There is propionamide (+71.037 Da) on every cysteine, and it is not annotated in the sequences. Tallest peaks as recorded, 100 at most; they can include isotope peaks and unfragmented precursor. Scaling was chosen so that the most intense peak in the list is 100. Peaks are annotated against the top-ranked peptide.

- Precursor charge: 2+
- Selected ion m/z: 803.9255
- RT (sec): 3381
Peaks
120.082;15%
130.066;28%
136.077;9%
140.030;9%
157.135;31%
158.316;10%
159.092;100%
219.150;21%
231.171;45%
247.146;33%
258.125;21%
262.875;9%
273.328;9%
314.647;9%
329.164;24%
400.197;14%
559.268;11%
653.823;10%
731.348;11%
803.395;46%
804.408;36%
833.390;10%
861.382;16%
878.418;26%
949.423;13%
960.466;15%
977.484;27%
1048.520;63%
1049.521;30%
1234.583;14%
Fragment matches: 231.171 y2 | 247.146 b2 | 878.418 b8 | 977.484 b9 | 1048.520 b10 | 1234.583 b11 | 861.382 b8-NH3 | 960.466 b9-NH3 | 219.150 a2 | 258.125 internal AW | 329.164 internal AWA | 120.082 immonium F | 159.092 immonium W | 1049.521 b10 iso1
Sequences that fit:
1. VFMTGNEVVAWAALV (confidence 85%)
Mods: none; Matched intensity: 63%; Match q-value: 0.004; Measured neutral mass: 1605.836 Da

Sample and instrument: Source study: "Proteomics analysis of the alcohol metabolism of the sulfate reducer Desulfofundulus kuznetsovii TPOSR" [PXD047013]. The biological material was derived from Desulfofundulus sp. TPOSR. Sample conditions: strain: TPOSR (DSM 110707); genome: GCF_011393055.1; material: cells; treatment: lactate (20 mM) as electron donor; time: mid-exponential phase. For digestion, trypsin was used. Acquired on Orbitrap Exploris 480 with HCD.